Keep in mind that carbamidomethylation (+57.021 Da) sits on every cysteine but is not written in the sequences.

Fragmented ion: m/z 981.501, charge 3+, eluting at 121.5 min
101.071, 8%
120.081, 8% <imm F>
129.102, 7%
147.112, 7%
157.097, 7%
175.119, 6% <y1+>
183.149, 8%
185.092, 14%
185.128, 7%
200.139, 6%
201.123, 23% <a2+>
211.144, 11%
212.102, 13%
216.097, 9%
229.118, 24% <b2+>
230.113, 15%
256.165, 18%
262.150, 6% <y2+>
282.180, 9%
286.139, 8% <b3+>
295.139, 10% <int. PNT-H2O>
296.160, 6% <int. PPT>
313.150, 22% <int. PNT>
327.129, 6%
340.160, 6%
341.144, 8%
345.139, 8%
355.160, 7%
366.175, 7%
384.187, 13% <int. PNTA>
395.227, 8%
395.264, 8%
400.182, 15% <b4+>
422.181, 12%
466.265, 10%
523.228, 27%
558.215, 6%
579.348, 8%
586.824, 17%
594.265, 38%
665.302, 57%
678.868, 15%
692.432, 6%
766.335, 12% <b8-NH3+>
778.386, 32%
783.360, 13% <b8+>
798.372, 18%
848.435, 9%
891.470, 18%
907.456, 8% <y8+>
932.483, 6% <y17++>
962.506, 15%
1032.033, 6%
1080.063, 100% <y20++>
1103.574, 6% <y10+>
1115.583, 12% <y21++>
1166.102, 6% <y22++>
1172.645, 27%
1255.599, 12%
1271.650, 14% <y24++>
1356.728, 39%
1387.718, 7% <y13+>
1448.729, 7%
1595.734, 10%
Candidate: DLGNPNTAPPTPELHGINPVFLSSNPSR selected as M+1, probability 90%
Modified residues: none
Formula: C129H201N37O42
Matched intensity: 36%
Bond coverage: 12 of 27
Source protein: Polyhomeotic-like protein 1 (PHC1, P78364)
Neutral mass: 2941.481 Da (M+1 peak)
Order not shown by the fragments: D1-L2, P5-N6, P9-T11, P12-H15, G16-N18, P19-V20, F21-P26

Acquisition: This one is from Homo sapiens. Cleaved with trypsin. These are HCD spectra.